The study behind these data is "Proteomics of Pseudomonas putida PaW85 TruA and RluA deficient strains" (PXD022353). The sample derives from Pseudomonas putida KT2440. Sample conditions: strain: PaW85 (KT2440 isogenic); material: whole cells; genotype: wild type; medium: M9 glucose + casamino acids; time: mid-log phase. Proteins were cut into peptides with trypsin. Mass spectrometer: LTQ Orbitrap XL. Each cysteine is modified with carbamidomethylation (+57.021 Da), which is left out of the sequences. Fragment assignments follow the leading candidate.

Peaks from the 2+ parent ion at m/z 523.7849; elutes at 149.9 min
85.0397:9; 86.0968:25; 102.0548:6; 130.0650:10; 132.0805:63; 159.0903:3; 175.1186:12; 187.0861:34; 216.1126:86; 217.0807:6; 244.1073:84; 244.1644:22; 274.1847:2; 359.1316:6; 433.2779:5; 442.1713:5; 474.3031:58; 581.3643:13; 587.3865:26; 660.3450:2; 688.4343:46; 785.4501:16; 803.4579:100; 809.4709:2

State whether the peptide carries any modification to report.
No, nothing to report.

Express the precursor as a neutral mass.
The value is 1045.555 Da, the product of (m/z − 1.00728) and 2.

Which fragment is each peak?
803.4579 [y7]; 216.1126 [a2]; 244.1073 [b2]; 474.3031 [y4]; 688.4343 [y6]; 587.3865 [y5]; 86.0968 [imm(L/I)]; 785.4501 [y7-H2O]; 175.1186 [y1]; 359.1316 [b3]; 217.0807 [int. DT]; 442.1713 [b4-H2O]; 159.0903 [imm(W)]; 274.1847 [y2]

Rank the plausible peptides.
GWDTISIVR
How sure: 0.99

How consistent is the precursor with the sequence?
With a calculated m/z of 523.7851, the error comes to -0.4 ppm.

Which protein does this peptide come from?
p-47-related protein (PP_2007, Q88LC8), residues 5 to 13.

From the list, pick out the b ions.
b2 and b3.